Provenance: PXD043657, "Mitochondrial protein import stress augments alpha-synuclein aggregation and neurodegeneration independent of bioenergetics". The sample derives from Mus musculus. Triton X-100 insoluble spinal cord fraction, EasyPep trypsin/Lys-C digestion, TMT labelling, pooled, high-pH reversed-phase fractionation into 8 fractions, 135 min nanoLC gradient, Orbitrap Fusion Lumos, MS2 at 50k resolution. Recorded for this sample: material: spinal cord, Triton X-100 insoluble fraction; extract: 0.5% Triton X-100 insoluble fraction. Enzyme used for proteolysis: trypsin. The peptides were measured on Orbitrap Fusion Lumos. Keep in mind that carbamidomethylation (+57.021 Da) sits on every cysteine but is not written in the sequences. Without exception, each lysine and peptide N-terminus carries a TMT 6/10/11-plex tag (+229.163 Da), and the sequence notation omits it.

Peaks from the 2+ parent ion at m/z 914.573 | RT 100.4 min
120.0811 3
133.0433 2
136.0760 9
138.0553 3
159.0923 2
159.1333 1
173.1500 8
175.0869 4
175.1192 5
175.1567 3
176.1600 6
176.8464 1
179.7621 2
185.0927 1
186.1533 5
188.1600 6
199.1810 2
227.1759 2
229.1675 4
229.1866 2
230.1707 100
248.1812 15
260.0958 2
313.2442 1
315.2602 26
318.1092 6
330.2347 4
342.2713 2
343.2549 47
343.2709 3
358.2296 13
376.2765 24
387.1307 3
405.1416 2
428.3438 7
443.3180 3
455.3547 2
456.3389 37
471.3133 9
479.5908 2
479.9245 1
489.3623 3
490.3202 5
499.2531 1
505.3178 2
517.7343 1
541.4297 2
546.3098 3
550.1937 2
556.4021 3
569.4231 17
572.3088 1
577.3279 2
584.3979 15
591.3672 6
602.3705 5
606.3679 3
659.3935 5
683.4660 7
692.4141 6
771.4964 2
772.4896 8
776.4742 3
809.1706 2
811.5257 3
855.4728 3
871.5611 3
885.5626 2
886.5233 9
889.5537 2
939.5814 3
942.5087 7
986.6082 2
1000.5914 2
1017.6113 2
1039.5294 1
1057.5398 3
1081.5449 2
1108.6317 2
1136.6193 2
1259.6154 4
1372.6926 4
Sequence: QLLVQQLGLTEK (firm, 99%)
Formula: C77[13C]8H148N18[15N]2O23
Intensity explained: 36%
Source protein: Rho guanine nucleotide exchange factor 12 (Arhgef12, Q8R4H2)
Organism: Mus musculus
Order not fixed by the main ion series: G8-L9
Assignments: 376.2765: y1+, 505.3178: y2+, 606.3679: y3+, 776.4742: y5+, 889.5537: y6+, 1017.6113: y7+, 358.2296: b1+, 471.3133: b2+, 584.3979: b3+, 683.4660: b4+, 811.5257: b5+, 939.5814: b6+, 1000.5914: y7-NH3+, 330.2347: a1+, 443.3180: a2+, 556.4021: a3+, 230.1707: intact tag